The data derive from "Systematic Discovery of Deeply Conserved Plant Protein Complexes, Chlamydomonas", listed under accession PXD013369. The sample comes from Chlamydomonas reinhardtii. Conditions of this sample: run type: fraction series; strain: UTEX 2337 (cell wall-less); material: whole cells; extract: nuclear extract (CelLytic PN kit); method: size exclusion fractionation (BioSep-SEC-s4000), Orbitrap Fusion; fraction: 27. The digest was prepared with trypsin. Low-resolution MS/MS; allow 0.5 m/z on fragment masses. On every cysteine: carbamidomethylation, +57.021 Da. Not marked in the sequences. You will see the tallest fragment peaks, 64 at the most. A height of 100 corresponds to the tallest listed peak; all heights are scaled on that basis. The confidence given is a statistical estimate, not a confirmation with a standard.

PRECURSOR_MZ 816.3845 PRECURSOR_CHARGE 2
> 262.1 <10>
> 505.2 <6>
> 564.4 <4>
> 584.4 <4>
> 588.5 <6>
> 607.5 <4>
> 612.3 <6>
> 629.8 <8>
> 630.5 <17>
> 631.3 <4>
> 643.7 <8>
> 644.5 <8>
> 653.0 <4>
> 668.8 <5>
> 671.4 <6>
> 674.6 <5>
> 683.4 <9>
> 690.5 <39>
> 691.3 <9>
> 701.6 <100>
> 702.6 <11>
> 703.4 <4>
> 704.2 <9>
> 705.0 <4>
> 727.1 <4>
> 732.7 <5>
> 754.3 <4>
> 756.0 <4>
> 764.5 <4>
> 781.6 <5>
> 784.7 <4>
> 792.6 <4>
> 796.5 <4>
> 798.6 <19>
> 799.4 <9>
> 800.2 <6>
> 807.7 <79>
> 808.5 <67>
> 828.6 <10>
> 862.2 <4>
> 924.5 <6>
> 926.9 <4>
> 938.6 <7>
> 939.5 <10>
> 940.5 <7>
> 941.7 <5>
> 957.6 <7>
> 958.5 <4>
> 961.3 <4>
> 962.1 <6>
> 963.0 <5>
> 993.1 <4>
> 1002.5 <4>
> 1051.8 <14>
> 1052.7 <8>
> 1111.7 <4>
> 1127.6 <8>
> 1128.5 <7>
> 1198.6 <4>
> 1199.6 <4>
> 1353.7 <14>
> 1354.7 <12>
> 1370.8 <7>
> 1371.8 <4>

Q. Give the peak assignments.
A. 807.7 (p-H2O²⁺), 1353.7 (b13-NH3), 1354.7 (b13-NH3+i), 262.1 (y2), 939.5 (y8-H2O), 828.6 (y7), 1370.8 (b13), 957.6 (y8), 924.5 (b9-NH3), 1198.6 (y11), 1371.8 (b13+i), 958.5 (y8+i)

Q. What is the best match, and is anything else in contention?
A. QYAAAGLEHWGADSR (near certain)

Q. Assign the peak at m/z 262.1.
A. The annotation at m/z 262.1 is y2, which stands for the last 2 residues (SR), charge 1+.

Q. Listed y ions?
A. y2, y7, y8 and y11.

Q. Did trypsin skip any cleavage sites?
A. None present.